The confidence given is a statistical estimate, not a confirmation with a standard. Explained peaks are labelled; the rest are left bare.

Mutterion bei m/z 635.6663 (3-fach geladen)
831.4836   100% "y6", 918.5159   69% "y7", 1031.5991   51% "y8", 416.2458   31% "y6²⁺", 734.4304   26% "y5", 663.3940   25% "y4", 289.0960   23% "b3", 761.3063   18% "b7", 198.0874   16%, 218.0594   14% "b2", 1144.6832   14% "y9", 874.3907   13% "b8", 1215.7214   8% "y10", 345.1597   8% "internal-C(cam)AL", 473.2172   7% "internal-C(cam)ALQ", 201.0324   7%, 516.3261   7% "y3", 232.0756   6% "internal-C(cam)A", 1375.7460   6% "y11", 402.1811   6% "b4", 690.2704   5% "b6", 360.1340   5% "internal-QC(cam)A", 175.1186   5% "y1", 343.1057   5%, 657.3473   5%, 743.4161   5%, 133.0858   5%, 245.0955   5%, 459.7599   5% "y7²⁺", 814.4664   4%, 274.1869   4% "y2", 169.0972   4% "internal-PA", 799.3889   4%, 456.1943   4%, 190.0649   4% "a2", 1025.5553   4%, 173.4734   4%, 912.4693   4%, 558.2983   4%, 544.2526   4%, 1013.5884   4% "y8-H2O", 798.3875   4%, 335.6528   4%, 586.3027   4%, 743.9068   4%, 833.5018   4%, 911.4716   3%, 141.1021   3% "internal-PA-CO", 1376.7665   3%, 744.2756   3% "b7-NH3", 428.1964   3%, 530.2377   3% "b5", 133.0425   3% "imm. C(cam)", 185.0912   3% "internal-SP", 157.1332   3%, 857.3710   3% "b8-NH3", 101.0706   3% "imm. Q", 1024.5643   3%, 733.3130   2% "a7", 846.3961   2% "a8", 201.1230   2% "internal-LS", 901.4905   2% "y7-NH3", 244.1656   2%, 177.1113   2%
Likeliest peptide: GC(cam)ALQC(cam)AILSPAFK(gg)VR, probability 99%
Mods: carbamidomethylation on C2, carbamidomethylation on C6 and a diglycine remnant of ubiquitin on K14
Chemical formula: C82H137N25O23S2
Calculated monoisotopic mass: 1903.9761 Da
Precursor mass error: +0.5 ppm
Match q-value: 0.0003
Precursor neutral mass: 1903.977 Da

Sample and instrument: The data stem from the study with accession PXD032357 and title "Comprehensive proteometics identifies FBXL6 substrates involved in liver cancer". Organism(s): Mus musculus. Conditions of this sample: material: liver tissue; health: hepatocellular carcinoma. Cleavage enzyme: trypsin. Acquisition: HCD on Orbitrap Fusion.